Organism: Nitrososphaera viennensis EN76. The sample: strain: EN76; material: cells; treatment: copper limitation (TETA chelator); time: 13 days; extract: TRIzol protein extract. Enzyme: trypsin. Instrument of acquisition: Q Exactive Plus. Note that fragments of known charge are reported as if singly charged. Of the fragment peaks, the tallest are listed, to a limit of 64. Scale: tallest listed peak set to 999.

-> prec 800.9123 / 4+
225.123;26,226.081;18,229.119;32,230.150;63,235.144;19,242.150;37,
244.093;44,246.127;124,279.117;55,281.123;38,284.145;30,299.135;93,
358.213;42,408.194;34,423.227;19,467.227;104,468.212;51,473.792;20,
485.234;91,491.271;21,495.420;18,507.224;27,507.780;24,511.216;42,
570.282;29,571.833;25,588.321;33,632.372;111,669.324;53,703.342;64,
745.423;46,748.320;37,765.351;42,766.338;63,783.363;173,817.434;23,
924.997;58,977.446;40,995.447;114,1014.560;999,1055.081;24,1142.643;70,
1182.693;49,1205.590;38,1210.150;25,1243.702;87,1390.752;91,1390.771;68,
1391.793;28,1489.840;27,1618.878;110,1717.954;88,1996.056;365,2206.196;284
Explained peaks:
225.123  b2-NH3
226.081  int. EN-H2O
229.119  int. VE
230.150  int. TK
242.150  b2
244.093  int. EN
279.117  int. FM
281.123  int. NPS-H2O
299.135  int. NPS
358.213  int. PIF
423.227  int. PDPI
467.227  b4-H2O
468.212  b4-NH3
485.234  b4
491.271  int. IFMV
507.224  int. FMVE
507.780  y9++
511.216  int. PSNPD
571.833  y10++
588.321  int. PIFMV
632.372  y5
669.324  b6
745.423  y13++
765.351  b7-H2O
766.338  b7-NH3
783.363  b7
924.997  y16++
977.446  b9-H2O
995.447  b9
1014.560  y9
1055.081  y18++
1142.643  y10
1205.590  b11
1243.702  y11
1390.771  y12
1489.840  y13
1618.878  y14
1717.954  y15
1996.056  y17
2206.196  y19
Top candidate: QLENPSNPDPIFMVEVFTKPGLDTEKVR 99%
Molecular formula: C143H226N36O45S | Precursor error: -0.7 ppm | Share of listed intensity explained: 86% | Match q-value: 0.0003 | Protein's organism: Nitrososphaera viennensis | Measured neutral mass: 3199.620 Da | Residues the ladder does not order: Q1-L2, E3-N4, P5-S6, P8-D9, P20-D23, T24-R28